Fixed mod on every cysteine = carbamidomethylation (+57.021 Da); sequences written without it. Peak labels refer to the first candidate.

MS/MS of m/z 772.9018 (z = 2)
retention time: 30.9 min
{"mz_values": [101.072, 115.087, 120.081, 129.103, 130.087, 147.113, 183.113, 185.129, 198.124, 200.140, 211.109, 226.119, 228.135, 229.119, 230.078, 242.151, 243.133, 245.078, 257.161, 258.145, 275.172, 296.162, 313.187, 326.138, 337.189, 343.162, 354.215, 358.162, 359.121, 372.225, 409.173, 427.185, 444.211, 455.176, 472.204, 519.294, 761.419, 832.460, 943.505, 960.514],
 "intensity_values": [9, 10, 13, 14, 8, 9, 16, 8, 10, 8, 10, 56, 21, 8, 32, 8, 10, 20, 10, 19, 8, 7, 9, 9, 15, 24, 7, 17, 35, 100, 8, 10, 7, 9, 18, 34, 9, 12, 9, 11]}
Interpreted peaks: imm. Q = 101.072, imm. F = 120.081, y1-H2O = 129.103, y1-NH3 = 130.087, y1 = 147.113, int. AL = 185.129, int. PQ-CO = 198.124, a2 = 200.140, b2-NH3 = 211.109, int. PQ = 226.119, b2 = 228.135, int. ND = 230.078, int. IQ = 242.151, int. EI = 243.133, int. DE = 245.078, y2-H2O = 257.161, y2-NH3 = 258.145, y2 = 275.172, int. IQA = 313.187, b3-NH3 = 326.138, b3 = 343.162, y3-H2O = 354.215, int. DEI = 358.162, int. NDE = 359.121, y3 = 372.225, a4 = 444.211, b4-NH3 = 455.176, b4 = 472.204, y4 = 519.294, y6 = 761.419, y7 = 832.460, y8 = 960.514
Interpretation: INDEIQALEFPQK
Probability: 0.99
Other candidates: none found
Modifications: none
Elemental formula: C69H109N17O23
Calculated mass: 1543.7882 Da
Mass error: +0.5 ppm
Explained intensity: 87%
Bonds covered: 10 of 12
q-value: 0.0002
Measured neutral mass: 1543.789 Da
Order taken from the database: I1-N2, L8-E9

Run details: Enzyme: trypsin. The spectra come from Q Exactive, and fragmentation was by HCD.